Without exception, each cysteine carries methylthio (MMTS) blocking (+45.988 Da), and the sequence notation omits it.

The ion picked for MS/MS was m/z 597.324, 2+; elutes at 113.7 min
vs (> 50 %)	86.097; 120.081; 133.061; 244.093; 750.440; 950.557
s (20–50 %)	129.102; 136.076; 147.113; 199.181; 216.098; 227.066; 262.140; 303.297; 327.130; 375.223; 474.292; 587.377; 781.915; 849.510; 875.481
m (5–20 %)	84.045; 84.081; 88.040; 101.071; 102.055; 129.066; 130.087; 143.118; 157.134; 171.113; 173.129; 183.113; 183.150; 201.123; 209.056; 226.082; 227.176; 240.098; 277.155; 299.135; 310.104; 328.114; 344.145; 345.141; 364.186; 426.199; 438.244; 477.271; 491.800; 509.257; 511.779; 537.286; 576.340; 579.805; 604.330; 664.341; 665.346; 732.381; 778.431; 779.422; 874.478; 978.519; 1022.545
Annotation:
y(1)	147.113
y(2)	262.140
y(3)	375.223
y(4)	474.292
y(5)	587.377
y(6)	750.440
y(7)	849.510
y(8)	950.557
b(2)	244.093
b(3)	345.141
y(1)-H2O	129.102
y(1)-NH3	130.087
b(2)-H2O	226.082
b(2)-NH3	227.066
b(3)-H2O	327.130
b(3)-NH3	328.114
b(4)-H2O	426.199
a(1)	88.040
a(2)	216.098
int TV-CO	173.129
int TV-H2O	183.113
int TV	201.123
int YI	277.155
int TVY	364.186
int TVYI	477.271
immonium Q-NH3	84.045
immonium K-NH3	84.081
immonium L/I	86.097
immonium Q	101.071
immonium Y	136.076
Sequence: DQTVYIVLDK
Conf.: 0.99
Modified residues: none | Calculated mass: 1192.6340 Da | Bond coverage: 8 of 9 | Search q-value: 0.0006 | From protein: Origin recognition complex subunit 5 (Orc5, Q9WUV0) | Species: Mus musculus | Precursor neutral mass: 1192.633 Da

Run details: Organism(s): Mus musculus. Enzyme used for proteolysis: trypsin. Frag. method: HCD.